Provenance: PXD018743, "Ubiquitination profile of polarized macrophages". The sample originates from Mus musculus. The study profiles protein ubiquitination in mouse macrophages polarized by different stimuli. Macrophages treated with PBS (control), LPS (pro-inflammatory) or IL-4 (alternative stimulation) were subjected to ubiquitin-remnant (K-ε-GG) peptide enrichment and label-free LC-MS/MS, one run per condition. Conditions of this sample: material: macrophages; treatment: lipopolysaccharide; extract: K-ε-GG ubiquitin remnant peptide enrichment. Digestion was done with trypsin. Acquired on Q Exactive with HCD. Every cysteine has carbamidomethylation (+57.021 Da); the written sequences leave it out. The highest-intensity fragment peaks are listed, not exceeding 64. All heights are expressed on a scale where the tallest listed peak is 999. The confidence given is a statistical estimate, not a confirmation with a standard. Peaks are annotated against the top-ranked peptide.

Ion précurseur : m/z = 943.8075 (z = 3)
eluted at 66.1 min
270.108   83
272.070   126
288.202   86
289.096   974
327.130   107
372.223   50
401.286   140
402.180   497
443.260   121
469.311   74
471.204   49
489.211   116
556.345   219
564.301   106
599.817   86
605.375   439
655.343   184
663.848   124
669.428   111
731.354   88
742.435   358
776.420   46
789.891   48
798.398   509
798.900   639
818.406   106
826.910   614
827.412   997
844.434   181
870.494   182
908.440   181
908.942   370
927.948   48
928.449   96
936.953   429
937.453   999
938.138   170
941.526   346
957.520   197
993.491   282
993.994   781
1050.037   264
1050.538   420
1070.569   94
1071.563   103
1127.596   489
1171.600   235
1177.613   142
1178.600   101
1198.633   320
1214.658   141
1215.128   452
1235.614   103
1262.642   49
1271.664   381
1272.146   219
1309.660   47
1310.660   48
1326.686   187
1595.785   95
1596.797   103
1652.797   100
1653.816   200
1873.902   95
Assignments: 288.202 y2 +LR, 401.286 y3 +L, 605.375 y5 +GF, 742.435 y6 +H, 870.494 y7 +Q, 941.526 y8 +A, 1070.569 y9 +E, 1127.596 y10 +G, 564.301 y10^2, 1198.633 y11 +A, 599.817 y11^2, 1326.686 y12 +Q, 663.848 y12^2, 1595.785 y15 +PGD, 798.398 y15^2, 1652.797 y16 +G, 826.910 y16^2, 908.440 y17^2 +Y, 936.953 y18^2 +G, 993.491 y19^2 +L, 1050.037 y20^2 +L, 289.096 b2 +CQ, 402.180 b3 +L, 489.211 b4 +S, 731.354 b5 +K[+114.0429], 844.434 b6 +L, 957.520 b7 +L, 1177.613 b9 +GY, 1309.660 y12-NH3, 655.343 y12-NH3^2, 789.891 y15-NH3^2, 818.406 y16-NH3^2, 927.948 y18-H2O^2, 1262.642 y23-NH3^2, 272.070 b2-NH3, 471.204 b4-H2O, 827.412 b6-NH3, 938.138 precursor-NH3^3, 270.108 int. PGD, 327.130 int. GPGD, 443.260 int. LSK[+114.0429], 469.311 int. K[+114.0429]LL, 556.345 int. LSK[+114.0429]L, 798.900 y15^2 M+1, 908.942 y17^2 M+1, 928.449 y18-H2O^2 M+1, 1050.538 y20^2 M+1, 1071.563 y9 M+1, 1310.660 y12-NH3 M+1, 1596.797 y15 M+1
Peptide call: CQLSK[+114.0429]LLGYGPGDQAGEAQHGFLLR (99%)
Calculated monoisotopic mass: 2828.4028 Da
Mass error: -0.8 ppm
Observed mass: 2828.401 Da